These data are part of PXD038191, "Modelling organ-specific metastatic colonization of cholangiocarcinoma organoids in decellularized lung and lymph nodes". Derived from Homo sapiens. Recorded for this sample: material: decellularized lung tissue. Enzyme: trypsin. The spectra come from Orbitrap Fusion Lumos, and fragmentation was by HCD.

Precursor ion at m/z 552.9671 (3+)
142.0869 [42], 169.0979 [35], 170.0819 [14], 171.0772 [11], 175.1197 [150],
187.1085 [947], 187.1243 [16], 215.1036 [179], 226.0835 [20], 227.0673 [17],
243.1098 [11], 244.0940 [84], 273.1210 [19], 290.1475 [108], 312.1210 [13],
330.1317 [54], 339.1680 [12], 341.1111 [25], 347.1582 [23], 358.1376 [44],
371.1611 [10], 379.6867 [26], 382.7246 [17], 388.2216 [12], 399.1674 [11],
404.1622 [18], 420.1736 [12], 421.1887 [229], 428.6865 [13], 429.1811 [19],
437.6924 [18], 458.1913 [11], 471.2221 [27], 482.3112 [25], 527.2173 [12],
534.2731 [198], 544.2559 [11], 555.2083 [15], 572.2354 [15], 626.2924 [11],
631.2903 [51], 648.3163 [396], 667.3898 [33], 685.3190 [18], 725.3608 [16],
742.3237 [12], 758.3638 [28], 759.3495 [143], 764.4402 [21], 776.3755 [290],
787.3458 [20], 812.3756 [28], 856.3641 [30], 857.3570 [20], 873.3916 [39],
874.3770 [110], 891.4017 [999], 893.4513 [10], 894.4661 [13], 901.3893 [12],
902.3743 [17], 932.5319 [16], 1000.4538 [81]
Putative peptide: SGSSAVHVPAPGGAPPIR
Assignment confidence: likely
Other contenders: none found
Peaks accounted for: 175.1197 y1, 482.3112 y4, 667.3898 y7, 764.4402 y8, 382.7246 y8 2+, 932.5319 y10, 626.2924 b7, 725.3608 b8, 893.4513 b10, 471.2221 b6-H2O